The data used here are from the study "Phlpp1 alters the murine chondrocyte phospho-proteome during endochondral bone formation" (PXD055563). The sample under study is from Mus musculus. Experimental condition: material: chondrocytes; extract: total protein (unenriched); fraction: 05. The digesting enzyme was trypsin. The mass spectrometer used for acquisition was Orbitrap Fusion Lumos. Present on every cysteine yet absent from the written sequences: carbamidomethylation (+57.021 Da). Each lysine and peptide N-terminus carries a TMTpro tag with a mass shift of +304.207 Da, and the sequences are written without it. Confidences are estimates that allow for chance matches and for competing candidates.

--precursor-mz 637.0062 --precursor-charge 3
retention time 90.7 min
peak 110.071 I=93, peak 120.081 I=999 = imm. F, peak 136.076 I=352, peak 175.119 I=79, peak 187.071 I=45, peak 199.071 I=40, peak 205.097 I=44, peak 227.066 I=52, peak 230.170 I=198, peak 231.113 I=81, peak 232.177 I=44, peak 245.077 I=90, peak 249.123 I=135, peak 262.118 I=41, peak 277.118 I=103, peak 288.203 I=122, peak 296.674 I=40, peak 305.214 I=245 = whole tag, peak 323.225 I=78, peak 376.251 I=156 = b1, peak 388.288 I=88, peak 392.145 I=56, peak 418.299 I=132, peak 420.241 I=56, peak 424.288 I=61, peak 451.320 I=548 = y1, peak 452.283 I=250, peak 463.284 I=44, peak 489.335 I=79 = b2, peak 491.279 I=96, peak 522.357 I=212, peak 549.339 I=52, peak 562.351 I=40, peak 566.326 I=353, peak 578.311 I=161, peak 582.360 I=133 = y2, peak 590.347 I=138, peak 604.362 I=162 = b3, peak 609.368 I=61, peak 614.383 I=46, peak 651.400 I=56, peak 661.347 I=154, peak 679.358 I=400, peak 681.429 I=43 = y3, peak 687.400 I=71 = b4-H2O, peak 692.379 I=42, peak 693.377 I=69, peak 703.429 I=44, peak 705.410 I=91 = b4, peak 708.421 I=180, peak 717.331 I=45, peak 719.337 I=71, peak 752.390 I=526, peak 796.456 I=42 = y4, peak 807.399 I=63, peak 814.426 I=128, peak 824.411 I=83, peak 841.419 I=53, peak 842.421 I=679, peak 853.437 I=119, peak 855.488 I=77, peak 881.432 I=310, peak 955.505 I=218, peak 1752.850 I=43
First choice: ALDTM[Oxidation]NFDVMK
Match probability: 99%
Modifications: oxidation on M5
Calculated mass: 1907.9982 Da
Error: -0.7 ppm
Matched intensity: 27%
Cleavages seen: 8 of 10
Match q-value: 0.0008
Order taken from the database: M5-F7